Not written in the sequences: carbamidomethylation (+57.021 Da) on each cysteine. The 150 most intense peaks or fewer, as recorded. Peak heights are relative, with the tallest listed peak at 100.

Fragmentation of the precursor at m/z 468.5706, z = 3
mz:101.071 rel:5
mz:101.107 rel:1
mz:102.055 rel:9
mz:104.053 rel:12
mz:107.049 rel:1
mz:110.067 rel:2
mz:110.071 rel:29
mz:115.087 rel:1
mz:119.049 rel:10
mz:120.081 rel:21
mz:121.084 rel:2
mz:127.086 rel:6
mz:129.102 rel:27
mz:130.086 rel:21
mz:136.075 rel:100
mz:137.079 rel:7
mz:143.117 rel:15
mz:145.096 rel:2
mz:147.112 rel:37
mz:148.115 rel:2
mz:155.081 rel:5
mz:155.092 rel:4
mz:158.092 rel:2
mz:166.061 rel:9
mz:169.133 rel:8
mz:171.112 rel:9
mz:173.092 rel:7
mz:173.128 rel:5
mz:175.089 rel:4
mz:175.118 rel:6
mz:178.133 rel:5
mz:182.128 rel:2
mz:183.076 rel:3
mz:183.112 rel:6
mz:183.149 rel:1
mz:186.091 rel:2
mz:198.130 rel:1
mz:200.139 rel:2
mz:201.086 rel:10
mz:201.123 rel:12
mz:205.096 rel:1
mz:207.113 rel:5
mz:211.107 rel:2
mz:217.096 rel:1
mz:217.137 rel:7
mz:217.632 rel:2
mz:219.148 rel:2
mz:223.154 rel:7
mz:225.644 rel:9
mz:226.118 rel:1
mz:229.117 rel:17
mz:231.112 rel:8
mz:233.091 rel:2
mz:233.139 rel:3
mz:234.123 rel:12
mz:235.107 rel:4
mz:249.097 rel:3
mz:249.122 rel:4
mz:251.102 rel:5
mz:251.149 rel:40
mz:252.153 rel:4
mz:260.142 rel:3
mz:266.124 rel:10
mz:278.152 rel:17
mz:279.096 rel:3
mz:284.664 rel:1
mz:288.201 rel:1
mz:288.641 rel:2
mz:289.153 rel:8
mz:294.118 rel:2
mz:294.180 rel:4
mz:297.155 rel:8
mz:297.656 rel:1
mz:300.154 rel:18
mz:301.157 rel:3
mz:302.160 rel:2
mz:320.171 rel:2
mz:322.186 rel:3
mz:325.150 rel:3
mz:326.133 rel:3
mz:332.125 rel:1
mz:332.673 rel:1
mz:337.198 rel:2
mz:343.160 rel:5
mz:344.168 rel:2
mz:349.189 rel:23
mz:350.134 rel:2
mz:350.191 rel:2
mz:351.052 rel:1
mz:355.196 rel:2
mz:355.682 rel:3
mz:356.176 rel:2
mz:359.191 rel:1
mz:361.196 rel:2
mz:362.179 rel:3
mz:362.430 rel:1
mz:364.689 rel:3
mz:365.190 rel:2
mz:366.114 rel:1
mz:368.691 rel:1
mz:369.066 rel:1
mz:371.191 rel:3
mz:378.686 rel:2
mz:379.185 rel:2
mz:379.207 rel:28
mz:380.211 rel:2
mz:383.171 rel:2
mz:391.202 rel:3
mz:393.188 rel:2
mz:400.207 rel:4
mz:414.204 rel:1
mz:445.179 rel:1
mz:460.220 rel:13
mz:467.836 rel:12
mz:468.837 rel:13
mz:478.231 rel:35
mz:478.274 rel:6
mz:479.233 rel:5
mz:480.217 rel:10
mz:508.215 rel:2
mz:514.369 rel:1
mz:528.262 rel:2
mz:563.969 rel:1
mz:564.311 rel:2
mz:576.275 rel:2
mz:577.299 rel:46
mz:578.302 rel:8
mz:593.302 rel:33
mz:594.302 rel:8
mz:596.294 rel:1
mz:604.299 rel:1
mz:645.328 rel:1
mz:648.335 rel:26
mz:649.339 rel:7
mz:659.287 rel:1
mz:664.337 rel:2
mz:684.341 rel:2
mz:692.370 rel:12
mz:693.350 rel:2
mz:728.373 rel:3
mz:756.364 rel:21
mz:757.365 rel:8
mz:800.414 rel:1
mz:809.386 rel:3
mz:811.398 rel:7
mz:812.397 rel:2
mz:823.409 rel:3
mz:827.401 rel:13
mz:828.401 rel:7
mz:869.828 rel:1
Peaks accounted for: 147.112: y1; 278.152: y2; 349.189: y3; 478.231: y4; 577.299: y5; 289.153: y5^2; 648.335: y6; 811.398: y7; 251.149: b2; 379.207: b3; 478.274: b4; 593.302: b5; 297.155: b5^2; 756.364: b6; 378.686: b6^2; 827.401: b7; 414.204: b7^2; 528.262: b9^2; 129.102: y1-H2O; 130.086: y1-NH3; 260.142: y2-H2O; 460.220: y4-H2O; 233.139: b2-H2O; 361.196: b3-H2O; 362.179: b3-NH3; 576.275: b5-NH3; 288.641: b5-NH3^2; 809.386: b7-H2O; 223.154: a2; 728.373: a6; 143.117: int AV-CO; 171.112: int AV; 173.092: int EA-CO; 183.076: int EA-H2O; 201.086: int EA; 201.123: int VE-CO; 207.113: int YA-CO; 211.107: int VE-H2O; 229.117: int VE; 235.107: int YA; 251.102: int DY-CO; 266.124: int HQ; 279.096: int DY; 300.154: int AVE; 332.125: int EAM; 343.160: int QVD; 350.134: int DYA; 365.190: int HQV; 371.191: int AVEA; 480.217: int HQVD; 101.071: imm. Q; 101.107: imm. K; 102.055: imm. E; 104.053: imm. M; 110.071: imm. H; 136.075: imm. Y; 137.079: imm. Y iso1; 148.115: y1 iso1; 252.153: b2 iso1; 297.656: b5^2 iso1; 301.157: int AVE iso1; 350.191: y3 iso1; 379.185: b6^2 iso1; 380.211: b3 iso1; 479.233: y4 iso1; 578.302: y5 iso1; 594.302: b5 iso1; 649.339: y6 iso1; 757.365: b6 iso1; 812.397: y7 iso1; 828.401: b7 iso1
Best candidate: LHQVDYAVEAMK
Estimated probability: 99%
Modifications: none | Elemental formula: C62H98N16O19S | Precursor mass error: -1.1 ppm | Intensity explained: 74% | Cleavages seen: 10 of 11 | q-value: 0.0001 | Protein's organism: Brugia malayi | Observed mass: 1402.690 Da

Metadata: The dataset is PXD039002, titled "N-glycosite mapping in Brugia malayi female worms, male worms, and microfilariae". Sampled organism(s): Brugia malayi. Sample conditions: material: whole worms; time: adult male; treatment: PNGase F deglycosylation in 18O water; extract: total tryptic peptides (no enrichment). Proteins were proteolysed with trypsin. The experiment used Q Exactive as its mass spectrometer.